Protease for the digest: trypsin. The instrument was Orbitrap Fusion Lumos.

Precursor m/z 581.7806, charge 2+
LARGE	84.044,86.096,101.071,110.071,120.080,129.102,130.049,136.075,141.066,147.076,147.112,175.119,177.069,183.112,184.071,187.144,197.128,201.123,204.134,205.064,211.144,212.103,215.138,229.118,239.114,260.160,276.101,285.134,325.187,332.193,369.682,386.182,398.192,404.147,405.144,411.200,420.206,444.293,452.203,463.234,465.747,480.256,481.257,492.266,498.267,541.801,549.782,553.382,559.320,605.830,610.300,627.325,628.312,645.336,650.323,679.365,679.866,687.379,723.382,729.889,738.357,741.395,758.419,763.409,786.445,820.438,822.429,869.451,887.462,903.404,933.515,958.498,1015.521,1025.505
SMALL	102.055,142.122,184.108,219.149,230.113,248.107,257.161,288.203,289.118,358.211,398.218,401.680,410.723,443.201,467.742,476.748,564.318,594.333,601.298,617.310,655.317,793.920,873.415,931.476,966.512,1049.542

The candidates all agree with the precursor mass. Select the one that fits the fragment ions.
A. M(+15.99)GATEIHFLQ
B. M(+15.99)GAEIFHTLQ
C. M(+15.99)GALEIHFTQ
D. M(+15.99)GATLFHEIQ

B: M(+15.99)GAEIFHTLQ. Totals of matched b and y ions: 9 for A, 14 for B, 7 for C and 9 for D.

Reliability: secure
Assignments: 84.044 is imm. E-18; 86.096 is imm. L/I; 101.071 is imm. Q; 102.055 is imm. E; 110.071 is imm. H; 120.080 is imm. F; 130.049 is y1-17; 141.066 is b2-64; 147.076 is y1; 177.069 is a2; 205.064 is b2; 212.103 is b3-64; 248.107 is a3; 260.160 is y2; 276.101 is b3; 386.182 is internal FHT; 398.218 is internal IFH; 401.680 is b7^2; 405.144 is b4; 443.201 is b8-18^2; 452.203 is b8^2; 480.256 is y4-18; 498.267 is y4; 549.782 is precursor-64^2; 601.298 is b6-64; 627.325 is y5-18; 628.312 is y5-17; 645.336 is y5; 738.357 is b7-64; 741.395 is y6-17; 758.419 is y6; 869.451 is y7-18; 887.462 is y7; 903.404 is b8; 958.498 is y8; 1015.521 is y9